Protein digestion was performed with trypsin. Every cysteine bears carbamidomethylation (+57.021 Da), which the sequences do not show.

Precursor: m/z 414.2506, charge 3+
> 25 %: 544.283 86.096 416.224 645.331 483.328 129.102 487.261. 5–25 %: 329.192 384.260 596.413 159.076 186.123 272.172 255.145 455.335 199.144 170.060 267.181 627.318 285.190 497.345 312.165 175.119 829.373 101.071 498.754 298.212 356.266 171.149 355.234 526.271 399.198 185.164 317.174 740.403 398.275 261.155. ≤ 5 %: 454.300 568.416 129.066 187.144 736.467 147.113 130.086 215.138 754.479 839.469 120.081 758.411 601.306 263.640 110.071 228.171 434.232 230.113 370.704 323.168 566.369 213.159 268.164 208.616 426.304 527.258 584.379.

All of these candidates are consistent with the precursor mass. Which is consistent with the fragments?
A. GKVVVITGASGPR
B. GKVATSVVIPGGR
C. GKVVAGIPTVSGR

Answer A: GKVVVITGASGPR.

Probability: 99%
Fragment annotation: 86.096 [imm(L/I)], 101.071 [int. GA-CO], 129.066 [int. GA], 159.076 [int. TG], 171.149 [int. VV-CO], 175.119 [y1], 185.164 [int. VI-CO], 186.123 [b2], 187.144 [int. IT-CO], 199.144 [int. VV], 208.616 [y4++], 213.159 [int. VI], 215.138 [int. IT], 228.171 [int. KV], 230.113 [int. TGA], 255.145 [y2-NH3], 263.640 [y6-H2O++], 267.181 [b3-H2O], 268.164 [b3-NH3], 272.172 [y2], 285.190 [b3], 298.212 [int. VVV], 312.165 [y3-NH3], 323.168 [y7++], 329.192 [y3], 356.266 [a4], 370.704 [y8-H2O++], 384.260 [b4], 399.198 [y4-NH3], 416.224 [y4], 426.304 [int. KVVV], 455.335 [a5], 483.328 [b5], 487.261 [y5], 526.271 [y6-H2O], 527.258 [y6-NH3], 544.283 [y6], 568.416 [a6], 596.413 [b6], 627.318 [y7-H2O], 645.331 [y7], 736.467 [b8-H2O], 740.403 [y8-H2O], 754.479 [b8], 758.411 [y8], 839.469 [y9-H2O]